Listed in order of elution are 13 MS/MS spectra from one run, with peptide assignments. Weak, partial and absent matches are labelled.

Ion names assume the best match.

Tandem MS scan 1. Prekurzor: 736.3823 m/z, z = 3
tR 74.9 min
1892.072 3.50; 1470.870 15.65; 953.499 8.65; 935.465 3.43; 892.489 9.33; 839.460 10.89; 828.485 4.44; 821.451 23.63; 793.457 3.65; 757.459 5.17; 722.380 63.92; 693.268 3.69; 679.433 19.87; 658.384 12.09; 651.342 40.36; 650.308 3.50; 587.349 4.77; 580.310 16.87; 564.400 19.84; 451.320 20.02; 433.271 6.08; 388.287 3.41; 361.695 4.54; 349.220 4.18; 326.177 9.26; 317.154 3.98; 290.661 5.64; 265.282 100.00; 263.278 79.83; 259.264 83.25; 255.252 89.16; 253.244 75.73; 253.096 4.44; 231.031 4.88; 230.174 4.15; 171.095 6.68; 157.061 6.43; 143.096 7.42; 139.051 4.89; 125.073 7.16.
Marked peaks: b5 722.380; b4 651.342; b6 821.451; y1 451.320; y3 679.433; y2 564.400; b3 580.310; b5-64 658.384; y4 839.460; b7 892.489; y5 953.499; b2 433.271; b4-64 587.349; b7-64 828.485; a6 793.457
Suggested sequence: [TMTpro]-AGM[Oxidation]AAVASSTSNC[Carbamidomethyl]DLK[TMTpro] (0.99)
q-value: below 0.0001; Residues the ladder does not order: A1-G2, S8-S11

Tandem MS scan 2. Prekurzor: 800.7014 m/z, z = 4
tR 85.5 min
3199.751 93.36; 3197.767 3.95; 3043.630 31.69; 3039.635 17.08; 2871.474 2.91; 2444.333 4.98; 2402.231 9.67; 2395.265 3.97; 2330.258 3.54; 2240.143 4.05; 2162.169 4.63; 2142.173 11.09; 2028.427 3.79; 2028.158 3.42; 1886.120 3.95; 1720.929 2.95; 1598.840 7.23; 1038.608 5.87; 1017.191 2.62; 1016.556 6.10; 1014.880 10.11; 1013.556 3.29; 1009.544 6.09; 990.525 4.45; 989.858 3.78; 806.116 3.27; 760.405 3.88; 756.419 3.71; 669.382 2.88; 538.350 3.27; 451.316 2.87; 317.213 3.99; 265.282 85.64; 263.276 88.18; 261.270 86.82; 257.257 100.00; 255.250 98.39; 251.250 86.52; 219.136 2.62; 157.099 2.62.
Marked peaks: precursor 3199.751; b4 1038.608; b14 2444.333; y14 2162.169; y4 756.419; b10 2028.158; y2 538.350; y3 669.382; y1 451.316
Suggested sequence: [TMTpro]-GK[TMTpro]EDISQNK[TMTpro]DDTSLSMSK[TMTpro] (0.90)
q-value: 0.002; Residues the ladder does not order: G1-D4, I5-D10, D11-L14

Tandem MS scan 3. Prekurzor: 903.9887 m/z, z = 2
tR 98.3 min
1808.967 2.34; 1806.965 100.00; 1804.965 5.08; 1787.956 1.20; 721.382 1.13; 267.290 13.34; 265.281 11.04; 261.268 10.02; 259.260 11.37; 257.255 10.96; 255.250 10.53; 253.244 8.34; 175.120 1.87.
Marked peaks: precursor 1806.965; y1 175.120; b4 721.382
Suggested sequence: [TMTpro]-AMVDSGGVVTSNPLR (0.60)

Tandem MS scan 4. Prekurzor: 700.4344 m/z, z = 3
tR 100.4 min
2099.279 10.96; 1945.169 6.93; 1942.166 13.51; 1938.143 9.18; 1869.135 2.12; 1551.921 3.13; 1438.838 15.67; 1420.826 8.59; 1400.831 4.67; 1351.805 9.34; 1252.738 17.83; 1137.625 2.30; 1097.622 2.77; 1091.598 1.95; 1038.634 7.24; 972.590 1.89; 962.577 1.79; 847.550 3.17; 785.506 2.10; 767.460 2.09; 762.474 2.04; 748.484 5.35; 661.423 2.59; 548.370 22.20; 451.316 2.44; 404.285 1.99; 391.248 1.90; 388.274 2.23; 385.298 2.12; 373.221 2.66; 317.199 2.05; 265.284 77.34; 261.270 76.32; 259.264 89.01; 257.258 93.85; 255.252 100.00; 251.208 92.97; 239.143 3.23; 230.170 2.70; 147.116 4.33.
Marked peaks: y2 548.370; b6 1252.738; b8 1438.838; precursor 2099.279; b7 1351.805; b8-18 1420.826; b4 1038.634; y4 748.484; y5 847.550; b9 1551.921; y1 451.316; b9-18^2+ 767.460; b1 404.285; y6 962.577
Suggested sequence: [TMTpro]-VK[TMTpro]SDVDVSLPK[TMTpro] (0.90)
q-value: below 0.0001; Residues the ladder does not order: K2-D4

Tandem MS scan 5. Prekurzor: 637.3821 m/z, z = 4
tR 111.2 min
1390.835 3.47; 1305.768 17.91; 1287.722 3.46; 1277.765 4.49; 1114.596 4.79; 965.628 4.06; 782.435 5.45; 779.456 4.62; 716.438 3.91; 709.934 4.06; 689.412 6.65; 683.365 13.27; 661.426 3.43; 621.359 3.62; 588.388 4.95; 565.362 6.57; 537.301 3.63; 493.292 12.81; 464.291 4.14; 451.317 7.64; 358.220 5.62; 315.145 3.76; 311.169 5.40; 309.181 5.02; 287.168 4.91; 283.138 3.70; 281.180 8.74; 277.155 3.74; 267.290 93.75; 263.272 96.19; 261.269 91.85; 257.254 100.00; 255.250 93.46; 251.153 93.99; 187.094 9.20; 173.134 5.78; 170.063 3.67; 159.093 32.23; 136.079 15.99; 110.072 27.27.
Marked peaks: immonium H 110.072; b6 1305.768; y1 451.317; y3 565.362; y12-18^2+ 782.435; y5 779.456; a6 1277.765; b3 965.628; b7^2+ 709.934
Suggested sequence: [TMTpro]-DLK[TMTpro]PENIVLHDVGGK[TMTpro] (0.90)
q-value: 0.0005; Residues the ladder does not order: D1-K3, P4-N6, V8-H10, D11-V12

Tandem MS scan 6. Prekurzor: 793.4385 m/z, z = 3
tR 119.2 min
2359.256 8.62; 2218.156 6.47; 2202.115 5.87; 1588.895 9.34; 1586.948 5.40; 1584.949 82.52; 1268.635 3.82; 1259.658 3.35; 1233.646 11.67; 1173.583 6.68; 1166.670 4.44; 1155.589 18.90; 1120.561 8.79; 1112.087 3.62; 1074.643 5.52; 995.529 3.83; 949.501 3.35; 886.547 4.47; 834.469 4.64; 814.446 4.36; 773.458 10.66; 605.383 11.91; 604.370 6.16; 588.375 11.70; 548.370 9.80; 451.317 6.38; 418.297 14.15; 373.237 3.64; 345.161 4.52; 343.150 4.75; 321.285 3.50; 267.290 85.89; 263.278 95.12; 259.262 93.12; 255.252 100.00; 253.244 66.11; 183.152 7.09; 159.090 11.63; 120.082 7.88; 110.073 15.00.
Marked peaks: immonium H 110.073; b1 418.297; y2 588.375; b8 1233.646; immonium W 159.090; y4 773.458; b7 1120.561; y1 451.317; b2 604.370; y7 1074.643; b4 834.469; y5 886.547; b5 949.501
Suggested sequence: [TMTpro]-IWTEDGNLASTLGQHK[TMTpro] (0.90)
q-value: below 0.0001; Residues the ladder does not order: T3-E4, G6-N7, S10-T11, G13-Q14

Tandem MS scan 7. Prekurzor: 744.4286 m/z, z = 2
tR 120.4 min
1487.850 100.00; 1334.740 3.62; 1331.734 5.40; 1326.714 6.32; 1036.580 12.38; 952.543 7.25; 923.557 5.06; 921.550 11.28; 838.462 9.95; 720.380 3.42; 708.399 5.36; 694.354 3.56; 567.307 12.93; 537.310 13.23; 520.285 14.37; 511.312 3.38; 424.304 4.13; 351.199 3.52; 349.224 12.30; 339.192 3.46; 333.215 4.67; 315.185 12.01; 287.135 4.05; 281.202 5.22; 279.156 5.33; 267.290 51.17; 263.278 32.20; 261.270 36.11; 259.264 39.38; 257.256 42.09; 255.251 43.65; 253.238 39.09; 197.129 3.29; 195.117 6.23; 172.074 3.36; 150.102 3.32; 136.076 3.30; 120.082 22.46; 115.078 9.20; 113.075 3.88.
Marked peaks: precursor 1487.850; immonium F 120.082; y5-17 520.285; y5 537.310; b2 567.307; y10 1036.580; y9 921.550; b5 838.462
Suggested sequence: [TMTpro]-FDLTGIPPAPR (0.90)
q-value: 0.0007; Residues the ladder does not order: L3-G5, P7-R11

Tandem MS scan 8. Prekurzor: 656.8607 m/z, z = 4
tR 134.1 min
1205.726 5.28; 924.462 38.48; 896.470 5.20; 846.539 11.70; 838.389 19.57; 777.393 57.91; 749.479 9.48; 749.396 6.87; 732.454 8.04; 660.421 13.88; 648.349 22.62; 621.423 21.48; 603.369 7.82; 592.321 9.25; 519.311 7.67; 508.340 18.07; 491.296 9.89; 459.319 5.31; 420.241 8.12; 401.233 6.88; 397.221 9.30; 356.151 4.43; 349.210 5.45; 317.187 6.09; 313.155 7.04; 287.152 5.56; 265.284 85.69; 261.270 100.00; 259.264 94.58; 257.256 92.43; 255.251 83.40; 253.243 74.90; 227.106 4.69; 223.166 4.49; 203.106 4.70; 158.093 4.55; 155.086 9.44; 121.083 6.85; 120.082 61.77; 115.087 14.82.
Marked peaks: immonium F 120.082; b5 838.389; b3 592.321; y8^2+ 603.369; y8 1205.726; y1-17 158.093
Suggested sequence: [TMTpro]-ADTMDLPEELPGVK[TMTpro]PFTR (0.60)
Further peaks fit a co-eluting peptide: [TMTpro]-DVEEFLSPQLGK[TMTpro], charge 3, m/z 657.37; its peaks: y2 508.340; b2 519.311; y3 621.423; b3 648.349; y4 749.479; b4 777.393; y5 846.539; b5 924.462

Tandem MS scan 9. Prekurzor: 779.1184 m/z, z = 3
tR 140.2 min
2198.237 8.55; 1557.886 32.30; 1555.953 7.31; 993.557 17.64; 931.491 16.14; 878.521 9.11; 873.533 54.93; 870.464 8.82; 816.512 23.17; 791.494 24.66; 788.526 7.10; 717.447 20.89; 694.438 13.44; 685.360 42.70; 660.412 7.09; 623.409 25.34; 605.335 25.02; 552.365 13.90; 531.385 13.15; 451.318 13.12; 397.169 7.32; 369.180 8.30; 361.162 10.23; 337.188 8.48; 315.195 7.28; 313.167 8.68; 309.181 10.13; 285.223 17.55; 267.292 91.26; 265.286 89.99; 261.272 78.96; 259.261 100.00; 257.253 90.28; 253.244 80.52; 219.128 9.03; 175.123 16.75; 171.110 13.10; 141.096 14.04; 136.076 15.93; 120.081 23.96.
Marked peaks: b6 873.533; y3 623.409; y5 791.494; b5 816.512; b4 717.447; y7 993.557; y2 552.365; y4 694.438; b2 531.385; y1 451.318; y6 878.521; b3 660.412
Suggested sequence: [TMTpro]-LLEGVGLENIDSPAATK[TMTpro] (0.99)
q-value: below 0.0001; Residues the ladder does not order: L1-L2, L7-I10

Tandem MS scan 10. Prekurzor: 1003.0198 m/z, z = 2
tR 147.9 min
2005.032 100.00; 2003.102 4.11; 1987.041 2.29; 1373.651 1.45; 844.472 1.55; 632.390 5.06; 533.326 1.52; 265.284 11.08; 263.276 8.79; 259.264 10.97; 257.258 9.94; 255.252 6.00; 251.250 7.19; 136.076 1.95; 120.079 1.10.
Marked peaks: precursor 2005.032; b3 632.390; immonium Y 136.076; b5 844.472; b2 533.326; y11 1373.651; immonium F 120.079
Suggested sequence: [TMTpro]-DLVPDLSNFYAQYR (0.60)

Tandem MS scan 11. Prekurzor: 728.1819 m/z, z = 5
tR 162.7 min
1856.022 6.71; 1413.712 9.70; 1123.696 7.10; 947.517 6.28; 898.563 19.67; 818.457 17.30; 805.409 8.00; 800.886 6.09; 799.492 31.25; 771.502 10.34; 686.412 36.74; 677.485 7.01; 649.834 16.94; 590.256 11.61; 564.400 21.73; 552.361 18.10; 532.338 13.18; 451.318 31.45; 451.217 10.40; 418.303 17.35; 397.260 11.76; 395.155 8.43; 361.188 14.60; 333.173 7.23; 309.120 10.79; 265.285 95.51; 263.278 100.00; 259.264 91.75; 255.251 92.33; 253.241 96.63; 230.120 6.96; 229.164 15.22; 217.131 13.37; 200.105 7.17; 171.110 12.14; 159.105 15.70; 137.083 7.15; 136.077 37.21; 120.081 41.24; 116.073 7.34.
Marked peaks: immonium Y 136.077; y1 451.318; y2 564.400; y7^2+ 552.361; b1 418.303; b5 818.457; y3 677.485
Suggested sequence: [TMTpro]-LLDGDQGPNTGGMGAYC[Carbamidomethyl]PTPQVPTDLLLK[TMTpro] (0.60)

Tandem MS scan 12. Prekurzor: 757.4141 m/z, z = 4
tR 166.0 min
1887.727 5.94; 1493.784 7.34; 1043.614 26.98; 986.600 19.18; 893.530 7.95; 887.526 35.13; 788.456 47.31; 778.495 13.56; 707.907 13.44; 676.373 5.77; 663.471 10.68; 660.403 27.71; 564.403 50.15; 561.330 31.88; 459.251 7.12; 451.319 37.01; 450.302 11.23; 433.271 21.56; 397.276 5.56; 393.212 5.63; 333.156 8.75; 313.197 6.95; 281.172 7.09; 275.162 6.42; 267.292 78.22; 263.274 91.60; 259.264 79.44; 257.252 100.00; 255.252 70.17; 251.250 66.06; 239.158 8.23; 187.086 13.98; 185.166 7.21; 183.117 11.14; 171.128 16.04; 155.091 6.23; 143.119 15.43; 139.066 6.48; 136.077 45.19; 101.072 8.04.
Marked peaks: y2 564.403; b4 788.456; immonium Y 136.077; y1 451.319; b5 887.526; b2 561.330; b3 660.403; b7 1043.614; b1 433.271; b6 986.600; y4 778.495; y3 663.471; immonium Q 101.072; y5 893.530
Suggested sequence: [TMTpro]-QQVQVVGLQEYLVNC[Carbamidomethyl]ADDVIK[TMTpro] (0.99)
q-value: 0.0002; Protein's organism: Cricetulus griseus; Residues the ladder does not order: L8-A16

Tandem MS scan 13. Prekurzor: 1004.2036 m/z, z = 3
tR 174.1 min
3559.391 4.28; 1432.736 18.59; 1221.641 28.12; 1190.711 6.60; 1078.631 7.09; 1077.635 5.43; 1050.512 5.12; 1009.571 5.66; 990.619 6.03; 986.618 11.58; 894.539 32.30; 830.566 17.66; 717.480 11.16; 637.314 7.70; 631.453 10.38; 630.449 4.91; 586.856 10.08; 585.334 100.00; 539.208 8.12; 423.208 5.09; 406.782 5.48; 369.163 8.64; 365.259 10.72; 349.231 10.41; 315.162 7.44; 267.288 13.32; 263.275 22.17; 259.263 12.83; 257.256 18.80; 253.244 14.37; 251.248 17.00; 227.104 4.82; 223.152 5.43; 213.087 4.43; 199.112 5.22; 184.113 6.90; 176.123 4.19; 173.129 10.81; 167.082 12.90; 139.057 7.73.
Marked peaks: y5 585.334; y8 894.539; y11 1221.641; y13 1432.736; b5 830.566; b4 717.480; int. PNPDD 539.208; int. PDDPLV 637.314; b7 isotope 1078.631; b8 1190.711; y9 1009.571; b7 1077.635; b3 630.449; int. PE 227.104; int. DP 213.087
Suggested sequence: [TMTpro]-VLLSIC[Carbamidomethyl]SLLC[Carbamidomethyl]DPNPDDPLVPEIAR (0.90)
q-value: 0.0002; Residues the ladder does not order: V1-L3, C6-S7, L9-D11, P12-N13, P14-D15, P17-V19, P20-R24

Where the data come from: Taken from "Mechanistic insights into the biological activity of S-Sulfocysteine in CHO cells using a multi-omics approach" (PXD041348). In terms of species, the sample is from Cricetulus griseus. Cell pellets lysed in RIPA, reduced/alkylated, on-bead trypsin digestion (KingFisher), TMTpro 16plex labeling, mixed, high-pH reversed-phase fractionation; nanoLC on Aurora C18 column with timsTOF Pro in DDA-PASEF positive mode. Recorded for this sample: run type: fraction series; strain: CHO-K1 GS; material: cells; extract: tryptic peptides, high pH reversed-phase fraction; fraction: fraction 3. Digested with trypsin. The instrument was timsTOF Pro.